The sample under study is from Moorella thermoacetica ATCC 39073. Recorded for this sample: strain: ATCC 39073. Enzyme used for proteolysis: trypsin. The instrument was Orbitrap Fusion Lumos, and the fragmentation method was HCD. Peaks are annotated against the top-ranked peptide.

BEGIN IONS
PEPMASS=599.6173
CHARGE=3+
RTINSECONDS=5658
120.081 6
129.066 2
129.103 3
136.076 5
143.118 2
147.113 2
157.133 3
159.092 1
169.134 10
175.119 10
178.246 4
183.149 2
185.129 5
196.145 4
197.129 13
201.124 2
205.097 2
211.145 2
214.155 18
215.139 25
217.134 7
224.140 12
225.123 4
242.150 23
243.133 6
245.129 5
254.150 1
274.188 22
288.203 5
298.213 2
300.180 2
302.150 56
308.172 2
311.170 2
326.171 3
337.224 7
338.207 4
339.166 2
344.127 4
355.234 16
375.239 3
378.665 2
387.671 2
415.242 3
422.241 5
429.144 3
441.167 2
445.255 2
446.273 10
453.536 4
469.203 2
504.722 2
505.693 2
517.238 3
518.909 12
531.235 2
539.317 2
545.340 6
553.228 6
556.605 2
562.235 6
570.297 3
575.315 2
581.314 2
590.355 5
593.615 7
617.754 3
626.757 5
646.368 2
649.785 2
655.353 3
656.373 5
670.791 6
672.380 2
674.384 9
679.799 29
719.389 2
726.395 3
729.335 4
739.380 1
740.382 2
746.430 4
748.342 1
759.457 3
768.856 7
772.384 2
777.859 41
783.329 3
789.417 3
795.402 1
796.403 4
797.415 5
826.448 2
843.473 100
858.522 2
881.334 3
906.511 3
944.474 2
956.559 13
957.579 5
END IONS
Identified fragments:
175.119,y1 +R
288.203,y2 +L
375.239,y3 +S
446.273,y4 +A
545.340,y5 +V
674.384,y6 +E
789.417,y7 +D
679.799,y12 2+
729.335,y13 2+ +V
777.859,y14 2+ +P
518.909,y14 3+
556.605,y15 3+ +I
243.133,b2 +EI
656.373,y6-H2O
772.384,y7-NH3
670.791,y12-H2O 2+
768.856,y14-H2O 2+
225.123,b2-H2O
215.139,a2
593.615,parent-H2O 3+
136.076,imm Y
Putative IDs: {"EIPVPAEYADEVASLR with a calcium ion in place of two protons (+37.947 Da); the site is not settled": "fairly high, 90%"}
Observed mass: 1795.830 Da